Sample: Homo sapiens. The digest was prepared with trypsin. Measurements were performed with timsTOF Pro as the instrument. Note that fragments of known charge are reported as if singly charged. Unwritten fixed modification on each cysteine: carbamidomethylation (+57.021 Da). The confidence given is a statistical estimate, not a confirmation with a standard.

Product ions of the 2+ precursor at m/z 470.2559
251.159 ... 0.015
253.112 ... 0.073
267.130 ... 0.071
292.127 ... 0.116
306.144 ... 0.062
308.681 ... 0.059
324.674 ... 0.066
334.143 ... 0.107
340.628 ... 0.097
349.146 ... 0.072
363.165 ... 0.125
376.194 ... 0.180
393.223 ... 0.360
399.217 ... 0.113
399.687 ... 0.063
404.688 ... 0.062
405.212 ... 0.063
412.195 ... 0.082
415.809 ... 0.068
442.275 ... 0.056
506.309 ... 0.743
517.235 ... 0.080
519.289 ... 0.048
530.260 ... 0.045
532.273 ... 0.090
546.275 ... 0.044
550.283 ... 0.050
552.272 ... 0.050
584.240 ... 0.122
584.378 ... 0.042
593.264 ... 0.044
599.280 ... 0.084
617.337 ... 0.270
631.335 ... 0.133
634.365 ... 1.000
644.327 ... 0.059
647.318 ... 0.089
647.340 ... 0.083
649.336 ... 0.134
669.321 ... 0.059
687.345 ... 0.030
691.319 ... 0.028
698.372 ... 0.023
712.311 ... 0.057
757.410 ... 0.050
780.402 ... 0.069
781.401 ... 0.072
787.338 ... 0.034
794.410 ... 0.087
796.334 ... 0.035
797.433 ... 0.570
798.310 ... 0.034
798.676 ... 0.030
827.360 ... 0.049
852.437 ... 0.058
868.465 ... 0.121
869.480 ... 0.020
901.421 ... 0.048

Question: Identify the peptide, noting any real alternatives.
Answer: AAYQLAFR
Conf.: 0.99

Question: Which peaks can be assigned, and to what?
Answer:
- int(YQ), 292.13
- b3, 306.14
- int(AYQ), 363.17
- y3-NH3, 376.19
- y3, 393.22
- y6++, 399.22
- int(YQL), 405.21
- y4, 506.31
- b5-NH3, 530.26
- y5-NH3, 617.34
- y5, 634.37
- y6-NH3, 780.40
- y6, 797.43
- y7, 868.47

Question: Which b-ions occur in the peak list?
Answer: b3.